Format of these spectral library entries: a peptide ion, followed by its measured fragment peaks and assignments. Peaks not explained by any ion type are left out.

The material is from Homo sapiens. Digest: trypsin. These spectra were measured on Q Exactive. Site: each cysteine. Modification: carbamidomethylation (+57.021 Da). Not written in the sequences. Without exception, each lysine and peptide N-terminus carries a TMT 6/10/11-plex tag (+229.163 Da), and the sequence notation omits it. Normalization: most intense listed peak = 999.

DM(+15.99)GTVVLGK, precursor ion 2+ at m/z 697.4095
230.170 999 = tag ion
317.202 338 = a1
345.197 320 = b1
376.276 290 = y1
428.235 63 = b2-CH4SO
433.297 309 = y2
485.254 61 = b3-CH4SO
546.381 332 = y3
586.304 271 = b4-CH4SO
645.448 219 = y4
650.298 46 = b4
685.372 338 = b5-CH4SO
721.376 38 = a5
744.517 181 = y5
749.368 64 = b5
784.440 370 = b6-CH4SO
848.437 64 = b6
897.524 194 = b7-CH4SO
902.586 172 = y7
954.543 66 = b8-CH4SO
985.625 134 = y8-CH4SO
Estimated probability: 0.99

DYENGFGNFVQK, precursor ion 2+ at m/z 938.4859
120.081 156 = imm(F)
230.170 999 = tag ion
319.140 67 = internal-NGF
345.198 610 = b1
376.276 309 = y1
480.266 143 = a2
487.308 126 = y2-NH3
504.335 232 = y2
508.261 194 = b2
603.402 89 = y3
609.308 118 = a3
637.303 212 = b3
723.350 66 = a4
750.470 57 = y4
751.346 158 = b4
808.368 182 = b5
921.534 51 = y6
927.440 126 = a6
955.433 71 = b6
1012.457 68 = b7
1098.505 32 = a8
1109.473 37 = b8-NH3
1126.499 117 = b8
1245.571 36 = a9
1273.567 34 = b9
Estimated probability: 0.99